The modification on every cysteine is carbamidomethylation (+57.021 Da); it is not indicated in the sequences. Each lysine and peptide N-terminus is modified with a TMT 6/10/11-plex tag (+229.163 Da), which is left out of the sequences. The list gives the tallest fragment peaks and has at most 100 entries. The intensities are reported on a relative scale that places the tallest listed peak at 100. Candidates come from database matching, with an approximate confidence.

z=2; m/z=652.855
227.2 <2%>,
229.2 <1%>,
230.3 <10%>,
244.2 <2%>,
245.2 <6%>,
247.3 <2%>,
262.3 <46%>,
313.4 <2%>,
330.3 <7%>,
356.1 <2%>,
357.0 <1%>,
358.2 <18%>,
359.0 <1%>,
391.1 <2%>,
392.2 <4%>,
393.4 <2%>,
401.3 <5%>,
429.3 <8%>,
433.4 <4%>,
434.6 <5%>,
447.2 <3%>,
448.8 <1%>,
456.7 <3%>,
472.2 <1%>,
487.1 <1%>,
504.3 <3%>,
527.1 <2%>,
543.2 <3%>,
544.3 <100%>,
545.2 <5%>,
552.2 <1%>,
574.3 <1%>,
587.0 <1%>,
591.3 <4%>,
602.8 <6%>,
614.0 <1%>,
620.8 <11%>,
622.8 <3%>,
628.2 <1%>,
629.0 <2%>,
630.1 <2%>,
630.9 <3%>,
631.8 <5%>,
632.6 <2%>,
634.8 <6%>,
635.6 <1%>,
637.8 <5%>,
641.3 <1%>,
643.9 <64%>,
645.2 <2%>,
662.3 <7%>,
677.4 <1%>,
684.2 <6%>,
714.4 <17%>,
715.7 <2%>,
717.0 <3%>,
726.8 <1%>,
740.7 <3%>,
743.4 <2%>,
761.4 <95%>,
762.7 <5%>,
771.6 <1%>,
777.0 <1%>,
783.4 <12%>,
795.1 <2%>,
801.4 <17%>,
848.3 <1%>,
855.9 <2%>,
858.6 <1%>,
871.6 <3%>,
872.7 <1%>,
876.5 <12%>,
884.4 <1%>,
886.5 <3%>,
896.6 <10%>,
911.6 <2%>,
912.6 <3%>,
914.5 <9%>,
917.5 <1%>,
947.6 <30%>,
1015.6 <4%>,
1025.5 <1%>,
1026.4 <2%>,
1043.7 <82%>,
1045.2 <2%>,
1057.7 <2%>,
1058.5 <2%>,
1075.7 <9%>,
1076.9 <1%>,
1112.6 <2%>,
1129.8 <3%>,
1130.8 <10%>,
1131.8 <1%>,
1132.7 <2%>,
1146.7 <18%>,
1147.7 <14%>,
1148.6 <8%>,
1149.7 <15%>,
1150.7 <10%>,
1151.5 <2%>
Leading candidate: QADVASLESR (99%)
Theoretical neutral mass: 1303.6935 Da | Intensity explained: 70% | Source protein: Uncharacterized protein (PAPYR_6897, A0ABQ8UGV2) | Location: 1587-1596 | Protein's organism: Paratrimastix pyriformis
Fragment matches: 544.3 (b3), 761.4 (y7), 1043.7 (b8), 643.9 (precursor-H2O++), 262.3 (y2), 947.6 (y9), 358.2 (b1), 714.4 (b5), 801.4 (b6), 876.5 (y8), 783.4 (b6-H2O), 896.6 (b7-H2O), 1130.8 (b9), 914.5 (b7), 429.3 (b2), 330.3 (a1), 662.3 (y6), 245.2 (y2-NH3), 545.2 (b3 M+1), 401.3 (a2), 1015.6 (a8), 591.3 (y5), 504.3 (y4), 886.5 (a7), 391.1 (y3), 1131.8 (b9 M+1)

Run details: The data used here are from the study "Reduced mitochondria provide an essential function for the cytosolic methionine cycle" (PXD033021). Sample species: Paratrimastix pyriformis. Experimental condition: material: cells; tmt channels: differential centrifugation subcellular fractions (LOPIT). The digestion used trypsin. MS2 spectra: CID, acquired on Orbitrap Fusion. Fragment tolerance: 0.5 m/z.